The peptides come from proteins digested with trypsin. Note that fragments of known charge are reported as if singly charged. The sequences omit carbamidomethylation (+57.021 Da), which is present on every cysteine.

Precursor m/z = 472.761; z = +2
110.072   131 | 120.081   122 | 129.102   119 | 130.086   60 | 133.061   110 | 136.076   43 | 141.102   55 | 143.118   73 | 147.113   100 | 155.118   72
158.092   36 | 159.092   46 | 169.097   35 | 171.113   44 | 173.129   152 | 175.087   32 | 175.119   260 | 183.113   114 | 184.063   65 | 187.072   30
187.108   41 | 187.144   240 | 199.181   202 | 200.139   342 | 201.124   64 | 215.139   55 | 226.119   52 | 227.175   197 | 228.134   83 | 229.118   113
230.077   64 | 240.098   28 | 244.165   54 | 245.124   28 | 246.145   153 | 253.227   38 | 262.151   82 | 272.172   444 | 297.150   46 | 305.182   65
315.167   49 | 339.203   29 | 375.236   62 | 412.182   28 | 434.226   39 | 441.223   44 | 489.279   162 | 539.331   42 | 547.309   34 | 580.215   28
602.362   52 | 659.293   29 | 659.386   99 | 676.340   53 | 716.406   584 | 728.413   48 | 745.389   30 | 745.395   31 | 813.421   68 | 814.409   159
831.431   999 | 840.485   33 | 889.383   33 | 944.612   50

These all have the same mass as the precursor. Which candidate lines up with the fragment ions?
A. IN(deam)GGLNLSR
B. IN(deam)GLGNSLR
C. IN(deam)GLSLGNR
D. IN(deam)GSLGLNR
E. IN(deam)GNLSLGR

IN(deam)GGLNLSR, labeled A. The b and y ions that match come to 9 for A, 7 for B, 5 for C, 5 for D and 5 for E.

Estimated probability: 0.99
Peak assignments:
175.119 y_1+
262.151 y_2+
375.236 y_3+
489.279 y_4+
602.362 y_5+
659.386 y_6+
716.406 y_7+
831.431 y_8+
229.118 b_2+
158.092 y_1-NH3+
245.124 y_2-NH3+
813.421 y_8-H2O+
814.409 y_8-NH3+
201.124 a_2+
143.118 internal GL-CO
171.113 internal GL
200.139 internal LN-CO
228.134 internal LN
230.077 internal N(deam)GG
315.167 internal NLS